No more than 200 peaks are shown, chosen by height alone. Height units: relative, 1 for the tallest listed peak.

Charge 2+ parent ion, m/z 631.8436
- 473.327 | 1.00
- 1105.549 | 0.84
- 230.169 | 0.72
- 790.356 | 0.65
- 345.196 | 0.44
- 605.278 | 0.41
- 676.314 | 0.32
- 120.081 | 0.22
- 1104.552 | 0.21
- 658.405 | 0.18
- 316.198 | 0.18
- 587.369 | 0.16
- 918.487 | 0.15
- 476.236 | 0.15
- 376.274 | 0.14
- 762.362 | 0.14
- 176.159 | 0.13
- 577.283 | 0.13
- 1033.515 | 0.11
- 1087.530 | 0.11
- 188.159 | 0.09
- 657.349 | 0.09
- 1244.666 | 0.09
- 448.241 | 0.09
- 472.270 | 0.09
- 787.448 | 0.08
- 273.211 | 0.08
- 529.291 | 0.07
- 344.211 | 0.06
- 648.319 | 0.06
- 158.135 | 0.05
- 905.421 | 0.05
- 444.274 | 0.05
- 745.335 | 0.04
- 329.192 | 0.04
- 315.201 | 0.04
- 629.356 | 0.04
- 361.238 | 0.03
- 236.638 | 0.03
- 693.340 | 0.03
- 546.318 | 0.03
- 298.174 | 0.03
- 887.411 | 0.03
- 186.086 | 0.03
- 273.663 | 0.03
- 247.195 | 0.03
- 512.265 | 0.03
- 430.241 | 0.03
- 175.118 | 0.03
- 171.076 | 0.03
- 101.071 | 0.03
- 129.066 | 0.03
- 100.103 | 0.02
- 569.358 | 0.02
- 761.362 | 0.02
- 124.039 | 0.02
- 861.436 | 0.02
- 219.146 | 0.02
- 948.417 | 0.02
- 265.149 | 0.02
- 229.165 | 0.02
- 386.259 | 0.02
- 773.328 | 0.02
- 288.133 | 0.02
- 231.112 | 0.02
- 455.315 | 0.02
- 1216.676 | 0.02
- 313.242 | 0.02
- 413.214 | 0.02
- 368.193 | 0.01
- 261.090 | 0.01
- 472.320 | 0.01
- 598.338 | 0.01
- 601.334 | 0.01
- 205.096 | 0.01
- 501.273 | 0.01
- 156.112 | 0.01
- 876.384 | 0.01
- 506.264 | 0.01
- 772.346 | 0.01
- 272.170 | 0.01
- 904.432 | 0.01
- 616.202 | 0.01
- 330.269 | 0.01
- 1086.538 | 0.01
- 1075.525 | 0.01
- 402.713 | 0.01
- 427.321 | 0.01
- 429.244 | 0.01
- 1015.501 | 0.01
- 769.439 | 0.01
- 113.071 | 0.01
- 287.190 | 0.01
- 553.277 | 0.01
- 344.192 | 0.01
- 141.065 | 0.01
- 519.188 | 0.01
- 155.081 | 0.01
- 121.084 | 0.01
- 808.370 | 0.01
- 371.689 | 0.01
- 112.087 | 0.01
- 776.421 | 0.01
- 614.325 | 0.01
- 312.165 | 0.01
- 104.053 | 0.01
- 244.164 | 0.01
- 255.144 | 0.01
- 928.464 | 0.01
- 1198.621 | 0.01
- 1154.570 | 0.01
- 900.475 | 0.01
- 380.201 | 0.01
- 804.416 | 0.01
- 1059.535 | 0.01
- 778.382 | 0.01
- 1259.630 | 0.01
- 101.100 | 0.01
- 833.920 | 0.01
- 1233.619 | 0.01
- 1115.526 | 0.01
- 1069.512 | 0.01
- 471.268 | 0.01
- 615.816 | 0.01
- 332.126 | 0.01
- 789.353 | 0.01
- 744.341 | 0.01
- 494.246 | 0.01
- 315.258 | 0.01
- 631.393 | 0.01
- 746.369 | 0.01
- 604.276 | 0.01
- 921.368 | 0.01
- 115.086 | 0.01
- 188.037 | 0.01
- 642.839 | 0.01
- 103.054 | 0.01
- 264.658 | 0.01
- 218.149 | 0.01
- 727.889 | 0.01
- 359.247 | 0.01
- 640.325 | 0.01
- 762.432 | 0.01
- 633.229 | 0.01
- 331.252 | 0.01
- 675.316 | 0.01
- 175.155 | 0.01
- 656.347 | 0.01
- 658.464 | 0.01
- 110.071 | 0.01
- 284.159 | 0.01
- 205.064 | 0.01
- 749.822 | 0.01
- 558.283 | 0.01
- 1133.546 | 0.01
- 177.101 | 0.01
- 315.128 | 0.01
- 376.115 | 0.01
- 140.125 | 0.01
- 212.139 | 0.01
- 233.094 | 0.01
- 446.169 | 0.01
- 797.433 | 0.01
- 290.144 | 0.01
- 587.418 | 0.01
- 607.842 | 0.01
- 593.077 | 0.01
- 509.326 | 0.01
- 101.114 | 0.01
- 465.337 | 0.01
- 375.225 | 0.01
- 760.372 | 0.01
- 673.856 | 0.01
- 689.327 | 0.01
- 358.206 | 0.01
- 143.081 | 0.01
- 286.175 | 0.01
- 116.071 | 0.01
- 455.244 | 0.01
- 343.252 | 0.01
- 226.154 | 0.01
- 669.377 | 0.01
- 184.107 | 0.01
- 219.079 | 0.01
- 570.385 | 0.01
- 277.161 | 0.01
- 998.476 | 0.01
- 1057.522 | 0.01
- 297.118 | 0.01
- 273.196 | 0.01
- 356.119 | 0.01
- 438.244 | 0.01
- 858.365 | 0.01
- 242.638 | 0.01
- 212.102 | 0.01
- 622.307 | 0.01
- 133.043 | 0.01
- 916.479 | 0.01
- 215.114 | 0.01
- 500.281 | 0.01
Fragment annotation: 473.327 (y2); 230.169 (whole tag); 790.356 (b5); 345.196 (b1); 605.278 (b3); 676.314 (b4); 658.405 (y4); 587.369 (y3); 918.487 (y6); 476.236 (b2); 376.274 (y1); 762.362 (a5); 577.283 (a3); 448.241 (a2); 787.448 (y5); 648.319 (a4); 887.411 (b6); 186.086 (int AN); 569.358 (y3-18); 773.328 (b5-17); 455.315 (y2-18); 261.090 (int ME); 772.346 (b5-18); 769.439 (y5-18); 104.053 (imm(M)); 900.475 (y6-18); 332.126 (int MEA); 359.247 (y1-17); 315.128 (int EAN); 233.094 (int ME-28); 446.169 (int MEAN); 184.107 (int NP-28); 297.118 (int EAN-18); 212.102 (int NP)
Proposed peptide: [TMT6plex]-DMEANPK[TMT6plex]
Confidence: 0.99
Mods: a TMT 6/10/11-plex tag on the N-terminus and a TMT 6/10/11-plex tag on K7; Elemental formula: C48[13C]8H93N11[15N]2O17S; Calculated mass: 1261.6742 Da; Error: -1.2 ppm; Intensity explained: 55%; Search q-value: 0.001; Organism: Nematostella vectensis; Measured neutral mass: 1261.673 Da

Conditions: The sample under study is from Nematostella vectensis. Conditions of this sample: material: decellularized mesoglea (extracellular matrix). The enzyme used for digestion was trypsin. The instrument used was Q Exactive.